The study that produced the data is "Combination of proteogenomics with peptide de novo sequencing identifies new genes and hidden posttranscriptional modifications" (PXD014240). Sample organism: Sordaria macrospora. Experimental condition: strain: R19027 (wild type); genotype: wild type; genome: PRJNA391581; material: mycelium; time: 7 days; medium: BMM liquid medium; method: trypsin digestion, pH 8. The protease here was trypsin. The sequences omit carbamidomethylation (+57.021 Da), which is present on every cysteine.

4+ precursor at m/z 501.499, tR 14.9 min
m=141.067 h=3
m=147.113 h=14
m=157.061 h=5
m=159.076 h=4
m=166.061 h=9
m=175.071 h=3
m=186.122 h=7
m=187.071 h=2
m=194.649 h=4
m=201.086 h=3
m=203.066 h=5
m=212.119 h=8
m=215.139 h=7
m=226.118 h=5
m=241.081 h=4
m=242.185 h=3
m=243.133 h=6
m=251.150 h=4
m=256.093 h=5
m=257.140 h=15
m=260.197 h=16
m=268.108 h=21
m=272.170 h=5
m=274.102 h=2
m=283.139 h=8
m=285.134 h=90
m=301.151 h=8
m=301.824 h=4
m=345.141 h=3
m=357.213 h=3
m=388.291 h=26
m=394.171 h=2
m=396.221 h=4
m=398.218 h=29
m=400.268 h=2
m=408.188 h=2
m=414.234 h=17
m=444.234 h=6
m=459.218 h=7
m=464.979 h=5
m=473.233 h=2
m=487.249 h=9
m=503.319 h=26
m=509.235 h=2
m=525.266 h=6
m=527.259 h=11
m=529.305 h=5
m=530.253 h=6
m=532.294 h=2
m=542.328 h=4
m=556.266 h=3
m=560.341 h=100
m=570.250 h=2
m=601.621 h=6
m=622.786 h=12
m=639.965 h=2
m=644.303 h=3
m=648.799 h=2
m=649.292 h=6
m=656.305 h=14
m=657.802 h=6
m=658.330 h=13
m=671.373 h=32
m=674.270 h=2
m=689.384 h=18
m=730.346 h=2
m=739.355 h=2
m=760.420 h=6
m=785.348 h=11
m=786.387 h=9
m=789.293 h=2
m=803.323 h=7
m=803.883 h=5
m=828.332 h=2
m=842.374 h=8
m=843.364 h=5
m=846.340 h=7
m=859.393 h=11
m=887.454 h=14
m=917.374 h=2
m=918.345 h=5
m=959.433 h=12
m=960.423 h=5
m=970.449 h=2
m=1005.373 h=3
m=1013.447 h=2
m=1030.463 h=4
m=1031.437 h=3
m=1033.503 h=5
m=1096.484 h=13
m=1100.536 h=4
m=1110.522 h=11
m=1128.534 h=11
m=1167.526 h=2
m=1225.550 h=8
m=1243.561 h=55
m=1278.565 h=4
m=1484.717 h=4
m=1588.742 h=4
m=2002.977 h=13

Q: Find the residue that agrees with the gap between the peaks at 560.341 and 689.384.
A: The difference is 129.043, which corresponds to glutamate (E), residue mass 129.043.

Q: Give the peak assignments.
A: 147.113 [y1+], 260.197 [y2+], 388.291 [y3+], 194.649 [y3++], 503.319 [y4+], 560.341 [y5+], 689.384 [y6+], 760.420 [y7+], 285.134 [b2+], 398.218 [b3+], 527.259 [b4+], 656.305 [b5+], 785.348 [b6+], 842.374 [b7+], 1128.534 [b10+], 1243.561 [b11+], 657.802 [b12++], 242.185 [y2-H2O+], 671.373 [y6-H2O+], 730.346 [y14-NH3++], 1588.742 [y15-NH3+], 1110.522 [b10-H2O+], 1225.550 [b11-H2O+], 648.799 [b12-H2O++], 649.292 [b12-NH3++], 257.140 [a2+], 1100.536 [a10+], 2002.977 [p+], 141.067 [internal-GT-H2O], 159.076 [internal-GT], 186.122 [internal-GK], 187.071 [internal-EG], 201.086 [internal-AE], 215.139 [internal-IE-CO], 243.133 [internal-IE], 251.150 [internal-HI], 256.093 [internal-GTD-H2O], 274.102 [internal-GTD], 301.151 [internal-GN(+0.98)K], 345.141 [internal-GTDA], 357.213 [internal-N(+0.98)KI], 414.234 [internal-GN(+0.98)KI], 509.235 [internal-HIEE]

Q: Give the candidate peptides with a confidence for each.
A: FHIEEEGKGTDAEGN(+0.98)KIK
How sure: firm, 98%
Alternative assignments: none in contention

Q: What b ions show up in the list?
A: b2, b3, b4, b5, b6, b7, b10, b11 and b12.

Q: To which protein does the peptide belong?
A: Phosphoglycerate kinase (SMACR_03048, A0A8S8ZW14), residues 124 to 141.

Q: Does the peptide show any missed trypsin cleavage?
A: Number missed: 2, directly after K8 and K16.